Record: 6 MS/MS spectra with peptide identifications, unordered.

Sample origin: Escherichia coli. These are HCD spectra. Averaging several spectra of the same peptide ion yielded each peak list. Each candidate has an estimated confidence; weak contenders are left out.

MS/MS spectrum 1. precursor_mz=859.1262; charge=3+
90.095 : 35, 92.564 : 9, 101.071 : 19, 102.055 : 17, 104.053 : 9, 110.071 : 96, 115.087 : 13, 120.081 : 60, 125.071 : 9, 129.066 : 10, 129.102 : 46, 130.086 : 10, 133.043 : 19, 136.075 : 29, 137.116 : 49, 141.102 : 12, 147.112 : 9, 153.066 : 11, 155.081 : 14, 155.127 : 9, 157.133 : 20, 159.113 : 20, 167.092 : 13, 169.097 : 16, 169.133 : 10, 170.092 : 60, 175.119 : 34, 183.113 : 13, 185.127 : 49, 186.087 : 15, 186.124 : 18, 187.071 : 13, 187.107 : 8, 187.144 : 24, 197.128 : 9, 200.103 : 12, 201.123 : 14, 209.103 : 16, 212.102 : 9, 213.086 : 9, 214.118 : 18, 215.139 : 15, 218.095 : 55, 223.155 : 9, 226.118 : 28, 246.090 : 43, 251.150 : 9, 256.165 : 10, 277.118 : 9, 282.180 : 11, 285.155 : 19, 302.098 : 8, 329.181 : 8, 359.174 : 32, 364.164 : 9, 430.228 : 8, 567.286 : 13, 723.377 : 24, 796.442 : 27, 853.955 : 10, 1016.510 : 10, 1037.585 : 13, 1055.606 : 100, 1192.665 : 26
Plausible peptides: {"NMINVALNNGTLQHPVK(+8)GVHTGSR(+10)": "90%"}
Molecular formula: C96[13C]12H181N31[15N]6O33S
Backbone bonds with an ion: 10 of 23
Stretches of unproven order: N1-M2, N4-N9, G10-Q13, P15-K17, G18-V19, G22-S23
Peaks accounted for:
90.095 : 35 (unknown), 92.564 : 9 (unknown), 101.071 : 19 (immonium Q), 102.055 : 17 (unknown), 104.053 : 9 (immonium M), 110.071 : 96 (immonium H), 115.087 : 13 (unknown), 120.081 : 60 (unknown), 125.071 : 9 (unknown), 129.066 : 10 (unknown), 129.102 : 46 (unknown), 130.086 : 10 (unknown), 133.043 : 19 (unknown), 136.075 : 29 (unknown), 137.116 : 49 (unknown), 141.102 : 12 (unknown), 147.112 : 9 (unknown), 153.066 : 11 (unknown), 155.081 : 14 (unknown), 155.127 : 9 (unknown), 157.133 : 20 (unknown), 159.113 : 20 (unknown), 167.092 : 13 (unknown), 169.097 : 16 (unknown), 169.133 : 10 (unknown), 170.092 : 60 (unknown), 175.119 : 34 (unknown), 183.113 : 13 (unknown), 185.127 : 49 (y1), 186.087 : 15 (unknown), 186.124 : 18 (unknown), 187.071 : 13 (unknown), 187.107 : 8 (unknown), 187.144 : 24 (unknown), 197.128 : 9 (unknown), 200.103 : 12 (unknown), 201.123 : 14 (unknown), 209.103 : 16 (unknown), 212.102 : 9 (unknown), 213.086 : 9 (unknown), 214.118 : 18 (unknown), 215.139 : 15 (unknown), 218.095 : 55 (a2), 223.155 : 9 (unknown), 226.118 : 28 (unknown), 246.090 : 43 (b2), 251.150 : 9 (unknown), 256.165 : 10 (unknown), 277.118 : 9 (unknown), 282.180 : 11 (unknown), 285.155 : 19 (int NVA), 302.098 : 8 (unknown), 329.181 : 8 (y3), 359.174 : 32 (b3), 364.164 : 9 (unknown), 430.228 : 8 (y4), 567.286 : 13 (y5), 723.377 : 24 (y7), 796.442 : 27 (y15++), 853.955 : 10 (unknown), 1016.510 : 10 (unknown), 1037.585 : 13 (unknown), 1055.606 : 100 (y10), 1192.665 : 26 (y11)

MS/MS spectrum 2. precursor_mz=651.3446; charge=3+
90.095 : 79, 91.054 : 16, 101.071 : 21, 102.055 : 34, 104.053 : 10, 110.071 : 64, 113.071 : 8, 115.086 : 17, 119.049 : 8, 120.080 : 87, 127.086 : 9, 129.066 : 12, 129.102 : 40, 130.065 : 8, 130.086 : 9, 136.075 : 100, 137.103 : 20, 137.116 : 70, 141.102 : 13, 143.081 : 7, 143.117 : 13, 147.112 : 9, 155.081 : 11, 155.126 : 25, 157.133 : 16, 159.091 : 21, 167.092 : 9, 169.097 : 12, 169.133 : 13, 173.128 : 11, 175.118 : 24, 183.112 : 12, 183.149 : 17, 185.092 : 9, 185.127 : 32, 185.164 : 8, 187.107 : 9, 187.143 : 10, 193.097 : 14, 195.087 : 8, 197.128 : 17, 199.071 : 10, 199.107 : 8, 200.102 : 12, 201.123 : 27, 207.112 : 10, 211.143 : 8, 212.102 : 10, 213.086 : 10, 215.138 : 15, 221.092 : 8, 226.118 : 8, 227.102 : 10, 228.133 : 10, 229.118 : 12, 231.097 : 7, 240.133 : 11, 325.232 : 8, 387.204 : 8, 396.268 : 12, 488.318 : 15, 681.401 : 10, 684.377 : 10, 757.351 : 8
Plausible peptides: {"GFK(+8)TEIIEESEGEVAGIK(+8)": "90%"}
Molecular formula: C73[13C]12H138N16[15N]4O31
Backbone bonds with an ion: 5 of 17
Stretches of unproven order: G1-I6, I7-E11, G12-V14, G16-I17
Peaks accounted for:
90.095 : 79 (unknown), 91.054 : 16 (unknown), 101.071 : 21 (unknown), 102.055 : 34 (immonium E), 104.053 : 10 (unknown), 110.071 : 64 (unknown), 113.071 : 8 (unknown), 115.086 : 17 (unknown), 119.049 : 8 (unknown), 120.080 : 87 (immonium F), 127.086 : 9 (unknown), 129.066 : 12 (unknown), 129.102 : 40 (unknown), 130.065 : 8 (unknown), 130.086 : 9 (unknown), 136.075 : 100 (unknown), 137.103 : 20 (unknown), 137.116 : 70 (y1-H2O), 141.102 : 13 (unknown), 143.081 : 7 (unknown), 143.117 : 13 (unknown), 147.112 : 9 (unknown), 155.081 : 11 (unknown), 155.126 : 25 (y1), 157.133 : 16 (unknown), 159.091 : 21 (unknown), 167.092 : 9 (unknown), 169.097 : 12 (unknown), 169.133 : 13 (unknown), 173.128 : 11 (unknown), 175.118 : 24 (unknown), 183.112 : 12 (unknown), 183.149 : 17 (unknown), 185.092 : 9 (unknown), 185.127 : 32 (unknown), 185.164 : 8 (unknown), 187.107 : 9 (unknown), 187.143 : 10 (unknown), 193.097 : 14 (unknown), 195.087 : 8 (unknown), 197.128 : 17 (unknown), 199.071 : 10 (unknown), 199.107 : 8 (unknown), 200.102 : 12 (unknown), 201.123 : 27 (unknown), 207.112 : 10 (unknown), 211.143 : 8 (unknown), 212.102 : 10 (unknown), 213.086 : 10 (unknown), 215.138 : 15 (unknown), 221.092 : 8 (unknown), 226.118 : 8 (unknown), 227.102 : 10 (unknown), 228.133 : 10 (unknown), 229.118 : 12 (unknown), 231.097 : 7 (unknown), 240.133 : 11 (unknown), 325.232 : 8 (y3), 387.204 : 8 (unknown), 396.268 : 12 (y4), 488.318 : 15 (unknown), 681.401 : 10 (y7), 684.377 : 10 (b6), 757.351 : 8 (unknown)

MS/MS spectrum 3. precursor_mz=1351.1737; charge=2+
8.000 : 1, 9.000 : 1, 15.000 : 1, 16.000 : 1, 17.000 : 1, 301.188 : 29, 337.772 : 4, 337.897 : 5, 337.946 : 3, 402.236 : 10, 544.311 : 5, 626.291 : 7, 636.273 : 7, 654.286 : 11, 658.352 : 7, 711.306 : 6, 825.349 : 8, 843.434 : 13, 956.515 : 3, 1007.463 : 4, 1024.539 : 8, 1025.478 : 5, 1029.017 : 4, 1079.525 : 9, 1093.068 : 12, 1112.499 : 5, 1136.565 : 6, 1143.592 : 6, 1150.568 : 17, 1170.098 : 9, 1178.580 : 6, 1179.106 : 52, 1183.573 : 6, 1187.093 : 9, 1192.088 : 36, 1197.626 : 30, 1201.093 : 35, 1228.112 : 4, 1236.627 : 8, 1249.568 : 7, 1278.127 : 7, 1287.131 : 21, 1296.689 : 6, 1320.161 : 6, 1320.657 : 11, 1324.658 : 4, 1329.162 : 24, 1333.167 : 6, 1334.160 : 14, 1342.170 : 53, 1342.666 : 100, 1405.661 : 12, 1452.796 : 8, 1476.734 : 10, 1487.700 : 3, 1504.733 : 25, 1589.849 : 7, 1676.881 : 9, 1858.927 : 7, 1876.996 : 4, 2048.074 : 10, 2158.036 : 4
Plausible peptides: {"TQDATHGNSLSHRVPGSIGQNQ(me)TPGK": "99%"}
Molecular formula: C111H181N39O40
Backbone bonds with an ion: 19 of 25
Stretches of unproven order: T1-Q2, S9-L10, P15-S17, G19-Q20, P24-G25
Peaks accounted for:
8.000 : 1 (unknown), 9.000 : 1 (unknown), 15.000 : 1 (unknown), 16.000 : 1 (unknown), 17.000 : 1 (unknown), 301.188 : 29 (y3), 337.772 : 4 (unknown), 337.897 : 5 (unknown), 337.946 : 3 (unknown), 402.236 : 10 (y4), 544.311 : 5 (y5), 626.291 : 7 (a6), 636.273 : 7 (b6-H2O), 654.286 : 11 (b6), 658.352 : 7 (y6), 711.306 : 6 (b7), 825.349 : 8 (b8), 843.434 : 13 (y8), 956.515 : 3 (y9), 1007.463 : 4 (b10-H2O), 1024.539 : 8 (y20++), 1025.478 : 5 (b10), 1029.017 : 4 (unknown), 1079.525 : 9 (b21++), 1093.068 : 12 (y21++), 1112.499 : 5 (b11), 1136.565 : 6 (unknown), 1143.592 : 6 (y22++), 1150.568 : 17 (b22++), 1170.098 : 9 (y23-H2O++), 1178.580 : 6 (unknown), 1179.106 : 52 (y23++), 1183.573 : 6 (unknown), 1187.093 : 9 (unknown), 1192.088 : 36 (b23-H2O++), 1197.626 : 30 (y12), 1201.093 : 35 (b23++), 1228.112 : 4 (y24-NH3++), 1236.627 : 8 (y24++), 1249.568 : 7 (b12), 1278.127 : 7 (b25++), 1287.131 : 21 (unknown), 1296.689 : 6 (y13), 1320.161 : 6 (unknown), 1320.657 : 11 (unknown), 1324.658 : 4 (unknown), 1329.162 : 24 (unknown), 1333.167 : 6 (unknown), 1334.160 : 14 (unknown), 1342.170 : 53 (precursor-H2O++), 1342.666 : 100 (precursor-NH3++), 1405.661 : 12 (b13), 1452.796 : 8 (y14), 1476.734 : 10 (a14), 1487.700 : 3 (b14-NH3), 1504.733 : 25 (b14), 1589.849 : 7 (y15), 1676.881 : 9 (y16), 1858.927 : 7 (b18), 1876.996 : 4 (y18), 2048.074 : 10 (y20), 2158.036 : 4 (b21)

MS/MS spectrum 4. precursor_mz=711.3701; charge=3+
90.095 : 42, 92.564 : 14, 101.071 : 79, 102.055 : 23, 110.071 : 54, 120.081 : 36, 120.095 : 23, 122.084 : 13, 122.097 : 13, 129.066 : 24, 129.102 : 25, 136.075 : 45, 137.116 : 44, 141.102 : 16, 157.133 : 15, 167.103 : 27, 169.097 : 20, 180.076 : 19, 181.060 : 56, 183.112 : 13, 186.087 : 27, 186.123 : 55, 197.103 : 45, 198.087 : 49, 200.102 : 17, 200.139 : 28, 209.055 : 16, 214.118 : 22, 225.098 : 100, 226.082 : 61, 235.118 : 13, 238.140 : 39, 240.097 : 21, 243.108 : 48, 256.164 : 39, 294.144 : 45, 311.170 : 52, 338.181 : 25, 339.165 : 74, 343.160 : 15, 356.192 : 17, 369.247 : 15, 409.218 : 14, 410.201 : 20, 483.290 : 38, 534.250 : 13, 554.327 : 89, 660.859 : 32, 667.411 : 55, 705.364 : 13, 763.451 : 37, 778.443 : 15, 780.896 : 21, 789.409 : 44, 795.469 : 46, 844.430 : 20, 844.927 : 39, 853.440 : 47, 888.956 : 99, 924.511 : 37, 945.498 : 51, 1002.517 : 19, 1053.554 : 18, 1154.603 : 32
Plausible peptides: {"QNLAQQER(+10)TEEQLANIAR(+10)": "99%"}
Molecular formula: C74[13C]12H146N22[15N]8O32
Backbone bonds with an ion: 15 of 17
Stretches of unproven order: Q6-E7, A17-R18
Peaks accounted for:
90.095 : 42 (unknown), 92.564 : 14 (unknown), 101.071 : 79 (a1), 102.055 : 23 (immonium E), 110.071 : 54 (unknown), 120.081 : 36 (unknown), 120.095 : 23 (unknown), 122.084 : 13 (unknown), 122.097 : 13 (unknown), 129.066 : 24 (unknown), 129.102 : 25 (unknown), 136.075 : 45 (unknown), 137.116 : 44 (unknown), 141.102 : 16 (unknown), 157.133 : 15 (unknown), 167.103 : 27 (unknown), 169.097 : 20 (unknown), 180.076 : 19 (unknown), 181.060 : 56 (unknown), 183.112 : 13 (unknown), 186.087 : 27 (int AN), 186.123 : 55 (unknown), 197.103 : 45 (unknown), 198.087 : 49 (unknown), 200.102 : 17 (int AQ), 200.139 : 28 (unknown), 209.055 : 16 (unknown), 214.118 : 22 (unknown), 225.098 : 100 (b2-H2O), 226.082 : 61 (b2-NH3), 235.118 : 13 (unknown), 238.140 : 39 (unknown), 240.097 : 21 (unknown), 243.108 : 48 (b2), 256.164 : 39 (y2), 294.144 : 45 (unknown), 311.170 : 52 (unknown), 338.181 : 25 (b3-H2O), 339.165 : 74 (b3-NH3), 343.160 : 15 (unknown), 356.192 : 17 (b3), 369.247 : 15 (y3), 409.218 : 14 (b4-H2O), 410.201 : 20 (b4-NH3), 483.290 : 38 (y4), 534.250 : 13 (unknown), 554.327 : 89 (y5), 660.859 : 32 (y11++), 667.411 : 55 (y6), 705.364 : 13 (precursor-H2O+++), 763.451 : 37 (unknown), 778.443 : 15 (y7-NH3), 780.896 : 21 (unknown), 789.409 : 44 (y13++), 795.469 : 46 (y7), 844.430 : 20 (y14-H2O++), 844.927 : 39 (y14-NH3++), 853.440 : 47 (y14++), 888.956 : 99 (y15++), 924.511 : 37 (y8), 945.498 : 51 (y16++), 1002.517 : 19 (y17++), 1053.554 : 18 (y9), 1154.603 : 32 (y10)

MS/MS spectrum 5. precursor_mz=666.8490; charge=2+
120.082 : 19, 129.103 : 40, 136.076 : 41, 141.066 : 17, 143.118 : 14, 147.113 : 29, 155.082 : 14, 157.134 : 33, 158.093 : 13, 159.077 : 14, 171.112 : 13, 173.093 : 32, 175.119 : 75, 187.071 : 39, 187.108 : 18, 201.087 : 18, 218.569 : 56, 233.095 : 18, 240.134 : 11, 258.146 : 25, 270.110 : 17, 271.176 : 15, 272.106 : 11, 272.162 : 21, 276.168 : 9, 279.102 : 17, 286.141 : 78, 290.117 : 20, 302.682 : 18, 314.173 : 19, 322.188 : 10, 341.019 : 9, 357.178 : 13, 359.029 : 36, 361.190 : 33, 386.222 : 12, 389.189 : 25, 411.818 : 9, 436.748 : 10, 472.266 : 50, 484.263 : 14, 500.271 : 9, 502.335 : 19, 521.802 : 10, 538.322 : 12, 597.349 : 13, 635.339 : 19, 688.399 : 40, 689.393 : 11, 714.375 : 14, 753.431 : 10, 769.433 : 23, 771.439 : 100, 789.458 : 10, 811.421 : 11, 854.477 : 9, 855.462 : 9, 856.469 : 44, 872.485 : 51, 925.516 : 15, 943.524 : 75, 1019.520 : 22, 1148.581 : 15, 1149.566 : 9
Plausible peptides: {"IAEYSTALAHTR": "99%"}
Molecular formula: C58H93N17O19
Backbone bonds with an ion: 8 of 11
Stretches of unproven order: I1-A2, T6-A7, A9-H10
Peaks accounted for:
120.082 : 19 (unknown), 129.103 : 40 (unknown), 136.076 : 41 (immonium Y), 141.066 : 17 (unknown), 143.118 : 14 (unknown), 147.113 : 29 (unknown), 155.082 : 14 (unknown), 157.134 : 33 (a2), 158.093 : 13 (y1-NH3), 159.077 : 14 (unknown), 171.112 : 13 (unknown), 173.093 : 32 (unknown), 175.119 : 75 (y1), 187.071 : 39 (unknown), 187.108 : 18 (unknown), 201.087 : 18 (unknown), 218.569 : 56 (unknown), 233.095 : 18 (unknown), 240.134 : 11 (unknown), 258.146 : 25 (unknown), 270.110 : 17 (unknown), 271.176 : 15 (unknown), 272.106 : 11 (unknown), 272.162 : 21 (unknown), 276.168 : 9 (y2), 279.102 : 17 (unknown), 286.141 : 78 (unknown), 290.117 : 20 (unknown), 302.682 : 18 (unknown), 314.173 : 19 (b3), 322.188 : 10 (int LAH), 341.019 : 9 (unknown), 357.178 : 13 (unknown), 359.029 : 36 (unknown), 361.190 : 33 (unknown), 386.222 : 12 (unknown), 389.189 : 25 (unknown), 411.818 : 9 (unknown), 436.748 : 10 (unknown), 472.266 : 50 (unknown), 484.263 : 14 (y4), 500.271 : 9 (unknown), 502.335 : 19 (unknown), 521.802 : 10 (unknown), 538.322 : 12 (unknown), 597.349 : 13 (y5), 635.339 : 19 (unknown), 688.399 : 40 (unknown), 689.393 : 11 (unknown), 714.375 : 14 (unknown), 753.431 : 10 (unknown), 769.433 : 23 (y7), 771.439 : 100 (unknown), 789.458 : 10 (unknown), 811.421 : 11 (unknown), 854.477 : 9 (unknown), 855.462 : 9 (unknown), 856.469 : 44 (y8), 872.485 : 51 (unknown), 925.516 : 15 (unknown), 943.524 : 75 (unknown), 1019.520 : 22 (y9), 1148.581 : 15 (y10), 1149.566 : 9 (y10 isotope)

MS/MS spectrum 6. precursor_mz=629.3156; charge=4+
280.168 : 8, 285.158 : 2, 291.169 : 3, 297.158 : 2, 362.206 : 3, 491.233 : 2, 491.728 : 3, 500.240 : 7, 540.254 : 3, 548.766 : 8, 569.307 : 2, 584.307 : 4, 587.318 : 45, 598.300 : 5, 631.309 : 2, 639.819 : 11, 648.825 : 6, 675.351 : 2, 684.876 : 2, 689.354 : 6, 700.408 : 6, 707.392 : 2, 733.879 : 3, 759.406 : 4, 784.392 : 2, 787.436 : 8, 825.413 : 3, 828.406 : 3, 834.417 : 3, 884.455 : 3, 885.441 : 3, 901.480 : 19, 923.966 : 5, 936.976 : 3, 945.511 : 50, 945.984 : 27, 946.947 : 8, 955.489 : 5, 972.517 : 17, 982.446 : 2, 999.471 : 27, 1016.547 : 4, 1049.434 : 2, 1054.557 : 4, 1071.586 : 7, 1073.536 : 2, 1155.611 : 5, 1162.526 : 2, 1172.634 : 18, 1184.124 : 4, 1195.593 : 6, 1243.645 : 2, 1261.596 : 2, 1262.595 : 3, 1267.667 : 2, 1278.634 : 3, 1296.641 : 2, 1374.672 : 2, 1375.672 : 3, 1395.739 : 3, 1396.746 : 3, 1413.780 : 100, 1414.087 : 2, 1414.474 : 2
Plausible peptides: {"M(ox)SQTVHFQGNPVTVANSIPQAGSK": "98%"}
Molecular formula: C107H172N32O36S
Backbone bonds with an ion: 11 of 23
Stretches of unproven order: S2-N10, P11-V12, P19-Q20, G22-K24
Peaks accounted for:
280.168 : 8 (unknown), 285.158 : 2 (y6-H2O++), 291.169 : 3 (y3), 297.158 : 2 (int PQA), 362.206 : 3 (y4), 491.233 : 2 (unknown), 491.728 : 3 (unknown), 500.240 : 7 (unknown), 540.254 : 3 (unknown), 548.766 : 8 (unknown), 569.307 : 2 (y6-H2O), 584.307 : 4 (unknown), 587.318 : 45 (y6), 598.300 : 5 (unknown), 631.309 : 2 (unknown), 639.819 : 11 (unknown), 648.825 : 6 (unknown), 675.351 : 2 (unknown), 684.876 : 2 (y14++), 689.354 : 6 (unknown), 700.408 : 6 (y7), 707.392 : 2 (unknown), 733.879 : 3 (unknown), 759.406 : 4 (unknown), 784.392 : 2 (unknown), 787.436 : 8 (y8), 825.413 : 3 (unknown), 828.406 : 3 (unknown), 834.417 : 3 (unknown), 884.455 : 3 (y9-NH3), 885.441 : 3 (unknown), 901.480 : 19 (y9), 923.966 : 5 (unknown), 936.976 : 3 (unknown), 945.511 : 50 (unknown), 945.984 : 27 (unknown), 946.947 : 8 (unknown), 955.489 : 5 (y10-NH3), 972.517 : 17 (y10), 982.446 : 2 (unknown), 999.471 : 27 (unknown), 1016.547 : 4 (unknown), 1049.434 : 2 (unknown), 1054.557 : 4 (y11-NH3), 1071.586 : 7 (y11), 1073.536 : 2 (unknown), 1155.611 : 5 (y12-NH3), 1162.526 : 2 (unknown), 1172.634 : 18 (y12), 1184.124 : 4 (y23++), 1195.593 : 6 (unknown), 1243.645 : 2 (unknown), 1261.596 : 2 (unknown), 1262.595 : 3 (unknown), 1267.667 : 2 (unknown), 1278.634 : 3 (b12-CH4SO), 1296.641 : 2 (unknown), 1374.672 : 2 (unknown), 1375.672 : 3 (unknown), 1395.739 : 3 (unknown), 1396.746 : 3 (unknown), 1413.780 : 100 (unknown), 1414.087 : 2 (unknown), 1414.474 : 2 (unknown)